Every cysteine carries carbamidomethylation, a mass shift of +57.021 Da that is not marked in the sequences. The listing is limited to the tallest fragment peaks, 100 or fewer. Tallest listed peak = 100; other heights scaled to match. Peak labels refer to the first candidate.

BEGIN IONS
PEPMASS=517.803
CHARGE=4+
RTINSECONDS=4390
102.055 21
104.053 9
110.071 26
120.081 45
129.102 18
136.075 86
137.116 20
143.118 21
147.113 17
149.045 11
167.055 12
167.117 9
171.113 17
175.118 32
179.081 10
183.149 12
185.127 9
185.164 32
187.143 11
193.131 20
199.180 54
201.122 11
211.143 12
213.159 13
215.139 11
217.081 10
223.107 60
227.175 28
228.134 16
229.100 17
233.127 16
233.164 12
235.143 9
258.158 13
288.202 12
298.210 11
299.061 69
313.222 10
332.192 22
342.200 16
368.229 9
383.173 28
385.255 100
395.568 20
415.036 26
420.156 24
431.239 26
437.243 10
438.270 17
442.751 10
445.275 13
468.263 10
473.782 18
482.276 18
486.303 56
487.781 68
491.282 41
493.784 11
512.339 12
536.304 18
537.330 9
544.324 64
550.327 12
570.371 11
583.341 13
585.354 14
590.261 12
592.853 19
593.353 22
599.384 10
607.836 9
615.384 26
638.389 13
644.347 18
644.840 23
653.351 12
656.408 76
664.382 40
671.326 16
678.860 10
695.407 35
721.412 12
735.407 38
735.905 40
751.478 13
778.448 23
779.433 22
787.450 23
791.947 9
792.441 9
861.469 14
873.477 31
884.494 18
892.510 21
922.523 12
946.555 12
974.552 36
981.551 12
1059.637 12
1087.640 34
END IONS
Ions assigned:
175.118	y1
288.202	y2
385.255	y3
193.131	y3 2+
486.303	y4
599.384	y5
656.408	y6
787.450	y7
884.494	y8
442.751	y8 2+
981.551	y9
491.282	y9 2+
721.412	y13 2+
211.143	b2
974.552	b8
487.781	b8 2+
1087.640	b9
544.324	b9 2+
592.853	b10 2+
395.568	b10 3+
735.407	b13 2+
791.947	b14 2+
368.229	y3-NH3
235.143	y4-NH3 2+
638.389	y6-H2O
482.276	y9-H2O 2+
607.836	y11-NH3 2+
664.382	y12-NH3 2+
183.149	a2
946.555	a8
1059.637	a9
143.118	internal GL-CO
171.113	internal GL
187.143	internal LT-CO
215.139	internal LT
229.100	internal PM
383.173	internal PPMG
104.053	imm. M
110.071	imm. H
136.075	imm. Y
593.353	b10 2+ 13C
735.905	b13 2+ 13C
Plausible peptides:
1) IPYPRPIHLPPMGLTPLR - 0.95
Cleavages seen: 12 of 17
Protein match: LYR motif-containing protein 1 (LYRM1, O43325)
Protein positions: 79-96

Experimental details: Source organism: Homo sapiens. Experimental condition: extract: whole proteome; method: triplex SILAC (light/medium/heavy), basic reversed-phase fractionation, Q Exactive; silac mix: light lenalidomide 1 uM, medium lenalidomide 10 uM, heavy DMSO; fraction: 07. Protease used: trypsin. Precursors were fragmented using HCD.